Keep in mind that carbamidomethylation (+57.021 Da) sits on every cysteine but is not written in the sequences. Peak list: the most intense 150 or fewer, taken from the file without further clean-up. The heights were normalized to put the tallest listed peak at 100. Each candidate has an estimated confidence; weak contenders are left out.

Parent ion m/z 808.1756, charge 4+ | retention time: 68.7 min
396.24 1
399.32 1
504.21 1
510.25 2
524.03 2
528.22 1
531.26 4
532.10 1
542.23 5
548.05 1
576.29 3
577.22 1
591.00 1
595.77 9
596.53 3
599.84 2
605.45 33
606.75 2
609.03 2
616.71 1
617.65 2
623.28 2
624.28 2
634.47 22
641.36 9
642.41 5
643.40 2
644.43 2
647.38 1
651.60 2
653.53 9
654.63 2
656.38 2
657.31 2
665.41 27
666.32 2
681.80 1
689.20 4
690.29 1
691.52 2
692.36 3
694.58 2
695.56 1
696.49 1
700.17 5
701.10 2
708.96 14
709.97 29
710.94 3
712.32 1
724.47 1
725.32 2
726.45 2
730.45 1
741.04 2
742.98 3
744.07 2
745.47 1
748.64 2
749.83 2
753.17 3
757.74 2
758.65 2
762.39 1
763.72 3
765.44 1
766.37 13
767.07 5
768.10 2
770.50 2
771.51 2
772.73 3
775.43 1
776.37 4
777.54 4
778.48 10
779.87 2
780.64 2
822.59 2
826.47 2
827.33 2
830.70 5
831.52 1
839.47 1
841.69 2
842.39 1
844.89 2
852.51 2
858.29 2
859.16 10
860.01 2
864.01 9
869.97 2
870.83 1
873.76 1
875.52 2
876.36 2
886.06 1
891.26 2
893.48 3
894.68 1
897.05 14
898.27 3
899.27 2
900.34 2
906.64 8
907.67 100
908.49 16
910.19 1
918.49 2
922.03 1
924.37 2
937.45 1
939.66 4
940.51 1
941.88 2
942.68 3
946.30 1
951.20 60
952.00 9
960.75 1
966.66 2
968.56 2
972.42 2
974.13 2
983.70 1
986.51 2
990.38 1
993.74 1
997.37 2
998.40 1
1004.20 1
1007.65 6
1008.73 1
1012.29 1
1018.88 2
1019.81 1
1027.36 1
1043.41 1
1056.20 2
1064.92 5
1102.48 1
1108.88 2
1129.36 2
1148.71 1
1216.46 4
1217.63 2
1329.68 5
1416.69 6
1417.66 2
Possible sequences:
- IGELEVGQM(+15.99)ENISPGQIIDEPIRPVNIPR [99%]
Theoretical neutral mass: 3228.6813 Da
Precursor error: -2.5 ppm
Share of listed intensity explained: 60%
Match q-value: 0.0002
Observed mass: 3228.673 Da
Order not shown by the fragments: I1-E5, G7-Q8, M9-N11, E20-R29
Identified fragments: 542.23 = b5 | 595.77 = y10++ | 605.45 = y16+++ | 634.47 = y17+++ | 641.36 = b6 | 642.41 = b6 M+1 | 653.53 = y11++ | 665.41 = b12++ | 708.96 = b13++ | 709.97 = y12++ | 766.37 = y13++ | 826.47 = b8 | 830.70 = y14++ | 859.16 = y15++ | 864.01 = y23+++ | 897.05 = y24+++ | 906.64 = b17++ | 907.67 = y16++ | 951.20 = y17++ | 1007.65 = y18++ | 1216.46 = b11 | 1217.63 = b11 M+1 | 1329.68 = b12 | 1416.69 = b13 | 1417.66 = b13 M+1

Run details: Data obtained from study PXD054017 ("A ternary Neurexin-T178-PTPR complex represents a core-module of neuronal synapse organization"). The study's record names Mus musculus and Rattus norvegicus. Recorded for this sample: material: brain membrane fraction; treatment: affinity purification with anti-NRX1-3; method: Orbitrap Elite, CID top10. Digestion was done with trypsin. The peptide ions were fragmented by CID. Fragment masses are of low resolution, good to about 0.5 m/z.